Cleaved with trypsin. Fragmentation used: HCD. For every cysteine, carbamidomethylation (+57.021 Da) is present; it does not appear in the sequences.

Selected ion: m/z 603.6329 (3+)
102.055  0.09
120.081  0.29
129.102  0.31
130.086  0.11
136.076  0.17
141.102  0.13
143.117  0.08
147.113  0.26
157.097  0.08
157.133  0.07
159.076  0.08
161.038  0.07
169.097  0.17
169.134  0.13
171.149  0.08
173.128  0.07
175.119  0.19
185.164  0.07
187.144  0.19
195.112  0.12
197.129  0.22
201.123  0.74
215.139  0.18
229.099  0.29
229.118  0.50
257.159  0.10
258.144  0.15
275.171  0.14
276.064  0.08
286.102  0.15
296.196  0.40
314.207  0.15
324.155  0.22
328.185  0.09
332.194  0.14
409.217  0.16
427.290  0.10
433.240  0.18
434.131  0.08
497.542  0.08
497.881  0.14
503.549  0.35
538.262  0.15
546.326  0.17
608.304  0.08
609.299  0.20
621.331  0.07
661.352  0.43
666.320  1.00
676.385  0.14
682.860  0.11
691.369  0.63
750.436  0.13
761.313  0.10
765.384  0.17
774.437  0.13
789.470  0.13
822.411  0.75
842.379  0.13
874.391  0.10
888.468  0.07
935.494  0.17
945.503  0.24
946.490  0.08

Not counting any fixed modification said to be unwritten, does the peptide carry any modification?
Negative.

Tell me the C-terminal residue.
R, that is, arginine.

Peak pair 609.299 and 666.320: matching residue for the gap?
The gap amounts to 57.021; the matching residue is glycine (G) at residue mass 57.021.

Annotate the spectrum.
175.119 [y1] | 409.217 [y3] | 538.262 [y4] | 609.299 [y5] | 666.320 [y6] | 765.384 [y7] | 822.411 [y8] | 935.494 [y9] | 229.118 [b2] | 328.185 [b3] | 761.313 [b7] | 874.391 [b8] | 201.123 [a2] | 258.144 [internal VSA] | 434.131 [internal SACD] | 102.055 [E immonium] | 136.076 [Y immonium]

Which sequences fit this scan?
DLVSACDLLGVGAEYAR (99%)

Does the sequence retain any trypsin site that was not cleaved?
Missed cleavages: none.

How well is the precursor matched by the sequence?
The error is -0.3 ppm, given a calculated m/z of 603.6331.

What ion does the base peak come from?
The ion y6 gives the peak at m/z 666.320; it corresponds to the last 6 residues (GAEYAR), charge 1+.

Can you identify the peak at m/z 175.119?
The peak at m/z 175.119 is the ion y1, which here means the last residue (R), charge 1+.